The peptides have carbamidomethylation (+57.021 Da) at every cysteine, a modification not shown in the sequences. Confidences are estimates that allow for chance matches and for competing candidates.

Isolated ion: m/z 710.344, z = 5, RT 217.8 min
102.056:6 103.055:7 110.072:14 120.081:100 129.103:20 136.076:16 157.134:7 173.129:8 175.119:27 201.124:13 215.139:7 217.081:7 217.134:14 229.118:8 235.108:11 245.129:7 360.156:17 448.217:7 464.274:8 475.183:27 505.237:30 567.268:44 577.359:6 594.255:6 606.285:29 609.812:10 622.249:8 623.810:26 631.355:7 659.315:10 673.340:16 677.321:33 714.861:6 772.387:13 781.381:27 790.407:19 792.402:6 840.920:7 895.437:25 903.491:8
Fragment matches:
immonium H 110.072
immonium F 120.081
int VT-CO 173.129
y1+ 175.119
int VT 201.124
int TD 217.081
int PF-CO 217.134
int DL 229.118
int FS 235.108
int PF 245.129
int PFD 360.156
y4+ 448.217
b4+ 464.274
int PFDD 475.183
y5+ 505.237
b10++ 567.268
b5+ 577.359
y6+ 606.285
int PFDDF 622.249
b11++ 623.810
y7-H2O+ 659.315
b12++ 673.340
y7+ 677.321
b13-H2O++ 714.861
b14++ 781.381
y8+ 790.407
b16++ 895.437
y9+ 903.491
Top hit: RVAHLGCHSDLVTDLDFSPFDDFLLATGSADR
ID confidence: 90%
PTMs: only the fixed ones
Chemical formula: C155H235N43O51S
Intensity explained: 83%
Bonds covered: 14 of 31
Neutral mass: 3546.684 Da
Order not fixed by the main ion series: R1-H4, G6-D10, T13-D14, L15-D16, F17-F23, S29-D31

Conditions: Derived from Homo sapiens. Recorded for this sample: material: peripheral blood mononuclear cells; treatment: inflammatory stimulation; extract: nuclear proteins; method: Q Exactive LC-MS/MS. Protease used: trypsin. Frag. method: HCD.